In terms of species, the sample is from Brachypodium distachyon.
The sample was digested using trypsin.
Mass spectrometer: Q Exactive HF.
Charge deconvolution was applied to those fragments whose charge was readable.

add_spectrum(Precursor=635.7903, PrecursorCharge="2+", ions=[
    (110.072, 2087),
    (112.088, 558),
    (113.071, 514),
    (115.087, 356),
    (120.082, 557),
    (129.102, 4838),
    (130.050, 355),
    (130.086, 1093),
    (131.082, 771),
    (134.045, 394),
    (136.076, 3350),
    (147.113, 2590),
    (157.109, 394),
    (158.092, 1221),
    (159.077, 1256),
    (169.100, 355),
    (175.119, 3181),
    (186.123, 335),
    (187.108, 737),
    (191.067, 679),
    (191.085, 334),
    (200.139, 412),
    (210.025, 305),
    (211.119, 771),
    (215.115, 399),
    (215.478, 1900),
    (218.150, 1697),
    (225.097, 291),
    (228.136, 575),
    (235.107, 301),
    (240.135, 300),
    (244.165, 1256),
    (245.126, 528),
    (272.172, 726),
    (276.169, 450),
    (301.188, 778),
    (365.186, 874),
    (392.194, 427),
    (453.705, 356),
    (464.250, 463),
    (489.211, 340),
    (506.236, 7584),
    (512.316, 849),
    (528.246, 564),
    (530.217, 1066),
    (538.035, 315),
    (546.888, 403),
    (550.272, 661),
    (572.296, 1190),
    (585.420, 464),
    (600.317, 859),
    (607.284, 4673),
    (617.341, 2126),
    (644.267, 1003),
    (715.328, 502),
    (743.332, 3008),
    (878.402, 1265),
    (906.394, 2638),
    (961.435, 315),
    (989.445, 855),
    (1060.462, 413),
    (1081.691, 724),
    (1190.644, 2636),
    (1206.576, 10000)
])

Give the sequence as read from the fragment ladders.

Neutral mass 1269.566 Da (precursor m/z 635.7903, 2+).

y series, reading in from the C-terminus, initial value water plus a proton (19.018):
y1 147.113: +128.095 = K
y2 218.150: +71.037 = A
y3 365.186: +147.036 = M(+15.99)
y4 528.246: +163.060 = Y
Going from the last y ion to the whole peptide (MH+): 742.33 = a gap (residues unknown)

Here is the b series, read from the N-terminus and starting from a proton (1.007):
b1 130.050: +129.043 = maybe E
b? 530.217: +400.167 = a gap (residues unknown)
b? 644.267: +114.050 = N
b? 743.332: +99.065 = V
b? 906.394: +163.062 = Y
Interval from the last b ion to the full peptide (MH+ less H2O): 346.17 = a gap (residues unknown)

Combined: [gap 129.043][gap 400.167]NVYM[+15.9949]AK. These steps give only the mass of each gap.

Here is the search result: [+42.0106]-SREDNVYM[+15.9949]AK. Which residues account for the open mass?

Gap 129.043 -> [+42.0106]-S (129.043)
Gap 400.167 -> RED (400.171)
Whole peptide: calculated 1269.566 Da, measured 1269.566.

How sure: confident, 99%
Fragment ions: 129.102 [y1-H2O], 136.076 [imm. Y], 743.332 [b6], 906.394 [b7], 147.113 [y1], 218.150 [y2], 878.402 [a7], 130.086 [y1-NH3], 530.217 [b4], 644.267 [b5], 365.186 [y3], 301.188 [y3-CH4SO], 528.246 [y4], 112.088 [imm. R-NH3], 464.250 [y4-CH4SO], 200.139 [y2-H2O], 453.705 [b7^2], 130.050 [b1]